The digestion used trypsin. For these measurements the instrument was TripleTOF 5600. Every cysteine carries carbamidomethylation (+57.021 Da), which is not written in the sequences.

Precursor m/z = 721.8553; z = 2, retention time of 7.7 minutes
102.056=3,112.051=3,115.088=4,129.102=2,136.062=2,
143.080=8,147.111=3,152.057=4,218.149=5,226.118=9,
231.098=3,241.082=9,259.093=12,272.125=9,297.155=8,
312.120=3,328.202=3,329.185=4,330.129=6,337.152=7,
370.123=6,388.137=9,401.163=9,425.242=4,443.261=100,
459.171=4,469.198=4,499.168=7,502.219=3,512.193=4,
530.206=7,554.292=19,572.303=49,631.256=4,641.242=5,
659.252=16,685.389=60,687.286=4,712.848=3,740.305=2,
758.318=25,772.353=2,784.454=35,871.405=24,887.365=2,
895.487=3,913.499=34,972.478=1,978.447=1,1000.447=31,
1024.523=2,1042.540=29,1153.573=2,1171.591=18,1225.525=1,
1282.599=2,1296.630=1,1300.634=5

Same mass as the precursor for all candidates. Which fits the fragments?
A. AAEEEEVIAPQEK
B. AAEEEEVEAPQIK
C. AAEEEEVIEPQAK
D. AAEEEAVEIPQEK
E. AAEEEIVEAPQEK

It's C: AAEEEEVIEPQAK. Matched ions (b and y): 15 for A, 14 for B, 18 for C, 9 for D and 11 for E.

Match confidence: 99%
Peak annotations: [(147.111, "y1"), (218.149, "y2"), (443.261, "y4"), (572.303, "y5"), (685.389, "y6"), (784.454, "y7"), (913.499, "y8"), (1042.540, "y9"), (1171.591, "y10"), (1300.634, "y11"), (143.080, "b2"), (272.125, "b3"), (401.163, "b4"), (530.206, "b5"), (659.252, "b6"), (758.318, "b7"), (871.405, "b8"), (1000.447, "b9"), (129.102, "y1-H2O"), (329.185, "y3-NH3"), (554.292, "y5-H2O"), (895.487, "y8-H2O"), (1024.523, "y9-H2O"), (1153.573, "y10-H2O"), (1282.599, "y11-H2O"), (512.193, "b5-H2O"), (641.242, "b6-H2O"), (740.305, "b7-H2O"), (115.088, "a2"), (631.256, "a6"), (712.848, "prec-H2O^2"), (226.118, "PQ internal"), (231.098, "EE-CO internal"), (241.082, "EE-H2O internal"), (259.093, "EE internal"), (297.155, "PQA internal"), (312.120, "AEE-H2O internal"), (330.129, "AEE internal"), (370.123, "EEE-H2O internal"), (388.137, "EEE internal"), (459.171, "AEEE internal"), (102.056, "immonium E")]